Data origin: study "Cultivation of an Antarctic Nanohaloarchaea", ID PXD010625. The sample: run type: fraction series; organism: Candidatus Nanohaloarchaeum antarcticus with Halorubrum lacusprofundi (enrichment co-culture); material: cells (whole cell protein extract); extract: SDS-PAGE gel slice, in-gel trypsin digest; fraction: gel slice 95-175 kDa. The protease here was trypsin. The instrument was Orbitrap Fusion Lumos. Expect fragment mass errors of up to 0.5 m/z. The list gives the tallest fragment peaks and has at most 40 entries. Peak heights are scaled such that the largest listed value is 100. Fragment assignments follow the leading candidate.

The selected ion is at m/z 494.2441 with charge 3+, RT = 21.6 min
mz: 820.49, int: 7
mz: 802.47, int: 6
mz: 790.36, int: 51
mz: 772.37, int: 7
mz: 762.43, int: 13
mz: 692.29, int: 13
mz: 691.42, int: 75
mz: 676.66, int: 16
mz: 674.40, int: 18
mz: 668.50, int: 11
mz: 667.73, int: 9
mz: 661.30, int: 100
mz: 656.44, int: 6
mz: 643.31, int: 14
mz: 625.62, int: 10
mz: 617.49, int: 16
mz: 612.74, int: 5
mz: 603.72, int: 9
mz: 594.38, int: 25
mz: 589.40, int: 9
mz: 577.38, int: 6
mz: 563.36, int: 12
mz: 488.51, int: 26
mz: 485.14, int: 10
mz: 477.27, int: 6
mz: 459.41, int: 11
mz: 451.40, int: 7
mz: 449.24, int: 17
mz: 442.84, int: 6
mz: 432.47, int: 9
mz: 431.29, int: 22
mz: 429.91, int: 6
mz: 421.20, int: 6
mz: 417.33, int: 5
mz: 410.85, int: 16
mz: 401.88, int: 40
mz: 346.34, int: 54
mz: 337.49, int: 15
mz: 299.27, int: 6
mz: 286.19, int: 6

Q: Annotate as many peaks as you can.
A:
661.30,b5
691.42,y5
346.34,y5 2+
790.36,b6
401.88,y6-H2O 2+
488.51,precursor-H2O 3+
594.38,y4
431.29,y3
674.40,y5-NH3
449.24,b3
410.85,y6 2+
676.66,y10 2+
643.31,b5-H2O
692.29,y5 isotope
459.41,y7-H2O 2+
589.40,y9-H2O 2+
603.72,b9 2+
432.47,y3 isotope
772.37,b6-H2O
820.49,y6
286.19,b2
421.20,a3
577.38,y4-NH3
802.47,y6-H2O

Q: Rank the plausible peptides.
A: ERYPDEPYRQK [0.99]

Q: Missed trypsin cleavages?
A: The count is 2, after R2 and R9.

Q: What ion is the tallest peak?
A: The peak at m/z 661.30 is the ion b5, which here means the first 5 residues (ERYPD), charge 1+.

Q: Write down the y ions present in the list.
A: y3, y4, y5, y6 and y10.

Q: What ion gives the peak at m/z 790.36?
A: m/z 790.36 represents b6, namely the first 6 residues (ERYPDE), charge 1+.